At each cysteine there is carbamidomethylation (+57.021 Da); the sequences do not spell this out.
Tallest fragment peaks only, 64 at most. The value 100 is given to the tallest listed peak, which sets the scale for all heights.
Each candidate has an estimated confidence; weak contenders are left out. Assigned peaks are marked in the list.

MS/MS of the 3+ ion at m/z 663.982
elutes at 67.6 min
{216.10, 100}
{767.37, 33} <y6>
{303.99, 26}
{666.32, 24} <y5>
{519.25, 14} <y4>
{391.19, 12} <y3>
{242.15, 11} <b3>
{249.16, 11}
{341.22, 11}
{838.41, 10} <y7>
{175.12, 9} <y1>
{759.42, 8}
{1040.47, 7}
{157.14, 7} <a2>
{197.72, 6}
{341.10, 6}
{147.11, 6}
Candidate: LAGNEYVGFSNATFQSER
Posterior probability: 0.90
Next best: none
Modifications: none
Formula: C87H128N24O30
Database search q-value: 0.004
From protein: glutaminase (glsa, Q1LWI2)
Position in protein: 288-305
Organism: Danio rerio
Residues the ladder does not order: L1-G3, N4-N11, S16-E17

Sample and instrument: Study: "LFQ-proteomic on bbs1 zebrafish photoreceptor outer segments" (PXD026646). Sampled organism(s): Danio rerio. Conditions of this sample: material: photoreceptor outer segments (retina); genotype: wild type sibling; time: adult, 5 months; extract: sucrose gradient enriched outer segments. Protease for the digest: trypsin. Peptides were fragmented with HCD and the spectra were recorded on Q Exactive HF.